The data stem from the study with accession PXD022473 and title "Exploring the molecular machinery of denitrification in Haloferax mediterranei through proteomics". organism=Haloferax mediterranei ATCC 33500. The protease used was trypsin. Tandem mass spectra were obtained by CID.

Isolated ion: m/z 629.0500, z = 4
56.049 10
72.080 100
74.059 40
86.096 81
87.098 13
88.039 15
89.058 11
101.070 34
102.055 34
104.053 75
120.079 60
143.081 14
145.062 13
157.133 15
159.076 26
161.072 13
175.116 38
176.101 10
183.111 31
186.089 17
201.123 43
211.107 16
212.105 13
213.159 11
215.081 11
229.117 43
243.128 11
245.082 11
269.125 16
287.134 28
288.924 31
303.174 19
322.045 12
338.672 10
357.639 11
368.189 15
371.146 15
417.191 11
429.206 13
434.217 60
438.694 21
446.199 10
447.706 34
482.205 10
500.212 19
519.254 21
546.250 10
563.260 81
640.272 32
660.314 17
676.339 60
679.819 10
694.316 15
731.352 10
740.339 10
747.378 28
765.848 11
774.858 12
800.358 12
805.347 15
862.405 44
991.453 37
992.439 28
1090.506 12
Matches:
  EVMGTSAFAAATGQTVEDALEMQR (confidence 99%)
PTMs: none
Formula: C104H169N29O39S2
Calculated mass: 2512.1574 Da
Mass error: +5.4 ppm
Cleavages seen: 12 of 23
Organism: Haloferax mediterranei
Observed mass: 2512.171 Da
Identified fragments:
| m/z | ion |
|---|---|
| 72.080 | immonium V |
| 563.260 | y4 |
| 86.096 | immonium L/I |
| 104.053 | immonium M |
| 120.079 | immonium F |
| 676.339 | y5 |
| 434.217 | y3 |
| 862.405 | y7 |
| 229.117 | b2 |
| 201.123 | a2 |
| 74.059 | immonium T |
| 175.116 | y1 |
| 991.453 | y8 |
| 101.070 | immonium Q |
| 102.055 | a1 |
| 747.378 | y6 |
| 287.134 | int. TGQ |
| 159.076 | int. GT |
| 303.174 | y2 |
| 500.212 | b5-H2O |
| 660.314 | y11^2+ |
| 211.107 | b2-H2O |
| 269.125 | int. TGQ-H2O |
| 88.039 | immonium D |
| 805.347 | b8-H2O |
| 143.081 | int. AA |
| 1090.506 | y9 |
| 774.858 | y14^2+ |
| 417.191 | y3-NH3 |
| 765.848 | y14-H2O^2+ |
| 679.819 | y12-H2O^2+ |
| 338.672 | y5^2+ |